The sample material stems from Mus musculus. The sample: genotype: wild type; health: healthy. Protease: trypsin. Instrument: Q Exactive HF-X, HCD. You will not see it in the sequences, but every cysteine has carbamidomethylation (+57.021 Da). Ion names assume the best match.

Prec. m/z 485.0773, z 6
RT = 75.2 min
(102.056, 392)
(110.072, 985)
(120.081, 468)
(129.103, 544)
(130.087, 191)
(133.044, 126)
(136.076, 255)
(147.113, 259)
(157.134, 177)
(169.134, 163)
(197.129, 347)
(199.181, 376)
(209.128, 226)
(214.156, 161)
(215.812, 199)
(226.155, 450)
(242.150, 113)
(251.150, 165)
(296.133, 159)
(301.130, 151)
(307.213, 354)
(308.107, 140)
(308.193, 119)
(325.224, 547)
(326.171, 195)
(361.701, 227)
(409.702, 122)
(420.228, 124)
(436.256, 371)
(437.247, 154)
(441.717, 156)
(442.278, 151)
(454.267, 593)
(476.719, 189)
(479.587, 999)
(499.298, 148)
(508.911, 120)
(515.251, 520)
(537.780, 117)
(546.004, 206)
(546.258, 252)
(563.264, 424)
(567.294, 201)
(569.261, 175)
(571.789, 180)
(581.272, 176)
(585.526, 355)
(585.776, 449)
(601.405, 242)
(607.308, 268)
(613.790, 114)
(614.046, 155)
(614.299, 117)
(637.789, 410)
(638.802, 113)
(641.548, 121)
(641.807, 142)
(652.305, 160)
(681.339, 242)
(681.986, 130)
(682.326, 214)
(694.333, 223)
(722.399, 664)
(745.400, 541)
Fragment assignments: {"y1": 147.113, "y3": 420.228, "y4": 567.294, "y5": 681.339, "y6(2+)": 409.702, "y9(2+)": 569.261, "y10(2+)": 637.789, "y11(2+)": 694.333, "y12(3+)": 508.911, "y13(3+)": 563.264, "y16(3+)": 681.986, "b2": 226.155, "b3": 325.224, "b4": 454.267, "y1-H2O": 129.103, "y1-NH3": 130.087, "b2-NH3": 209.128, "b3-H2O": 307.213, "b3-NH3": 308.193, "b4-H2O": 436.256, "internal PV-CO": 169.134, "internal PV": 197.129, "internal LQ-CO": 214.156, "internal LQ": 242.150, "internal HL": 251.150, "internal GTH": 296.133, "internal YH": 301.130, "internal FC": 308.107, "internal PVE": 326.171, "immonium E": 102.056, "immonium H": 110.072, "immonium F": 120.081, "immonium C(cam)": 133.044, "immonium Y": 136.076, "y16(3+)+i": 682.326}
Candidates, best first:
1. KPVELGTHLQDYHIHGFDHNFCLK (confidence 99%)
Modified residues: only the fixed ones; Precursor mass error: +2.5 ppm; Bonds covered: 14 of 23; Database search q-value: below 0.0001; Protein match: Galactose mutarotase (Galm, Q8K157); Residues: 226-249; Taxon: Mus musculus; Precursor neutral mass: 2904.420 Da